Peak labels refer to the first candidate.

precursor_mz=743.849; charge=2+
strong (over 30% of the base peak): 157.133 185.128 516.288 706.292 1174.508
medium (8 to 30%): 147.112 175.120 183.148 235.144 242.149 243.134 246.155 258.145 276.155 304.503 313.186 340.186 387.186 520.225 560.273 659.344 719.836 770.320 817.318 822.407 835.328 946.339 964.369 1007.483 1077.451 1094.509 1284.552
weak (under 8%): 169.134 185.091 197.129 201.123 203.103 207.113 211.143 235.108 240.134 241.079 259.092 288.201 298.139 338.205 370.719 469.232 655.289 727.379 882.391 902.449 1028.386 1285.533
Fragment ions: 147.112 = y1, 276.155 = y2, 520.225 = y4, 706.292 = y6, 835.328 = y7, 964.369 = y8, 1077.451 = y9, 1174.508 = y10, 185.128 = b2, 313.186 = b3, 258.145 = y2-H2O, 387.186 = y3-H2O, 817.318 = y7-H2O, 1284.552 = y11-H2O, 1285.533 = y11-NH3, 157.133 = a2, 183.148 = int. PL-CO, 211.143 = int. PL, 241.079 = int. EE-H2O, 242.149 = int. LQ, 243.134 = int. LE, 259.092 = int. EE, 340.186 = int. PLE, 655.289 = int. PLEEGE
Best match: ALQPLEEGEDEEK
Confidence: firm
Chemical formula: C62H99N15O27 | Calculated monoisotopic mass: 1485.6835 Da | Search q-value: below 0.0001 | Species: Homo sapiens | Neutral mass: 1485.683 Da | Stretches of unproven order: A1-L2, G8-E9, D10-E11

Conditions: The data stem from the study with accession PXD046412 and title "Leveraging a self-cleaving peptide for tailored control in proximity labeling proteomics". The sample originates from Homo sapiens. Sample conditions: material: cells; extract: streptavidin pull-down of biotinylated proteins. The peptides result from digestion with trypsin. The instrument was Q Exactive HF. The software merged each recognised isotope cluster into one peak at charge 1.